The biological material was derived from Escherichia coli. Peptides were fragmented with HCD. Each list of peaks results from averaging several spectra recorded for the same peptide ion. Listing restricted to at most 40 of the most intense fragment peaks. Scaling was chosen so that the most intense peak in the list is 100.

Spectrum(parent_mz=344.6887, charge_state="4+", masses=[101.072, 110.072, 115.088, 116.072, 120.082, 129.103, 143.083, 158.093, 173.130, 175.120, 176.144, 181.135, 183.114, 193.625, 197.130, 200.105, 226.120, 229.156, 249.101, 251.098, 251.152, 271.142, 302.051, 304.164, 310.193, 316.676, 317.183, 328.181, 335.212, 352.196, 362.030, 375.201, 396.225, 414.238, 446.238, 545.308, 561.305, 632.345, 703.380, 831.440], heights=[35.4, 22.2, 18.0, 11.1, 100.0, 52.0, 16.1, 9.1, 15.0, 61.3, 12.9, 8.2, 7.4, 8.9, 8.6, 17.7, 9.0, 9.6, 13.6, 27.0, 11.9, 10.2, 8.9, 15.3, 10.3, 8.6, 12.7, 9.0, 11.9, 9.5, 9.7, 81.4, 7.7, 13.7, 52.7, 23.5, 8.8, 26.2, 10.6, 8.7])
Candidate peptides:
1. KSTPFAAQVAAER (0.99)
Mods: none | Elemental formula: C60H98N18O19 | Cleavages seen: 10 of 12 | From protein: Small ribosomal subunit protein uS11 (rpsK, P0A7R9) | Organism: Escherichia coli | Order taken from the database: K1-T3
Annotated peaks: 101.072 [imm(Q)]; 115.088 [internal AA-CO]; 120.082 [imm(F)]; 143.083 [internal AA]; 158.093 [y1-NH3]; 175.120 [y1]; 200.105 [internal AQ]; 271.142 [internal AAQ]; 304.164 [y2]; 316.676 [b6 2+]; 317.183 [b3]; 328.181 [y6-H2O 2+]; 352.196 [b7 2+]; 375.201 [y3]; 396.225 [b4-H2O]; 414.238 [b4]; 446.238 [y4]; 545.308 [y5]; 561.305 [b5]; 632.345 [b6]; 703.380 [b7]; 831.440 [b8]